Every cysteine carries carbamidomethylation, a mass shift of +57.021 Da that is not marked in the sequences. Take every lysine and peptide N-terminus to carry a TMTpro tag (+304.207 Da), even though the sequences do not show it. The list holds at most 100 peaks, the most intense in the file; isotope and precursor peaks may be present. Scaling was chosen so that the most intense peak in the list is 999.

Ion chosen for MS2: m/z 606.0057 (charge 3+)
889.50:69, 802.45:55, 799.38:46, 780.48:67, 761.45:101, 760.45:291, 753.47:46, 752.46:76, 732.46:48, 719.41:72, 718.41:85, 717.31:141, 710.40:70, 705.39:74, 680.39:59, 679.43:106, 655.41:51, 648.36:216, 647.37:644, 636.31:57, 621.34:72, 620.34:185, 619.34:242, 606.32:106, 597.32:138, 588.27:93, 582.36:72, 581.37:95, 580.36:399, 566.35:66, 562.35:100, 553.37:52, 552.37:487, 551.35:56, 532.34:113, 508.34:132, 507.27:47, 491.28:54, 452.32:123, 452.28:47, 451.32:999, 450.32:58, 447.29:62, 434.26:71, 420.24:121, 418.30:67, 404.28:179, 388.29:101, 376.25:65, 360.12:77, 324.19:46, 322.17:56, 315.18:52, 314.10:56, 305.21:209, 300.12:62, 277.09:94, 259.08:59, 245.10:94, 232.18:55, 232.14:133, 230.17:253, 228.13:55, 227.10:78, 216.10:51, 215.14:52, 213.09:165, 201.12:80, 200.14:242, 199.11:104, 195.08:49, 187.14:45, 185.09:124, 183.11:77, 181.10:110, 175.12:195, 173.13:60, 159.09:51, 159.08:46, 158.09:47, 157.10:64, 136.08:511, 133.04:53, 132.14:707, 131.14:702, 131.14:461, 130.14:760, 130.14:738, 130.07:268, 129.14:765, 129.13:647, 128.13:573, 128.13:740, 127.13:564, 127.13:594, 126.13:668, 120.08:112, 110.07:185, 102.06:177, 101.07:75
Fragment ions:
ion	m/z
y1	451.32
y2	580.36
y3	679.43
y4	780.48
b1	404.28
b2	532.34
b3	647.37
b4	760.45
y2-H2O	562.35
imm Q	101.07
imm E	102.06
tag ion	305.21
reporter	126.13
reporter	127.13
reporter	127.13
reporter	128.13
reporter	128.13
reporter	129.13
reporter	129.14
reporter	130.14
reporter	130.14
reporter	131.14
reporter	131.14
reporter	132.14
y1 isotope	452.32
y2 isotope	581.37
Peptide candidates:
  VQDIM[+15.9949]ETVEK | secure
Precursor error: +0.4 ppm | Bond coverage: 8 of 9 | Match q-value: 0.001 | Neutral mass: 1814.995 Da | Residues whose order the peaks leave open: M5-E6

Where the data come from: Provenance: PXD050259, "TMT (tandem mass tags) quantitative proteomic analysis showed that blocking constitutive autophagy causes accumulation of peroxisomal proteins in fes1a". Sample species: Arabidopsis thaliana. Sample details: material: seedlings; medium: MS solid medium. The proteins underwent trypsin digestion. These are HCD spectra acquired on Q Exactive HF.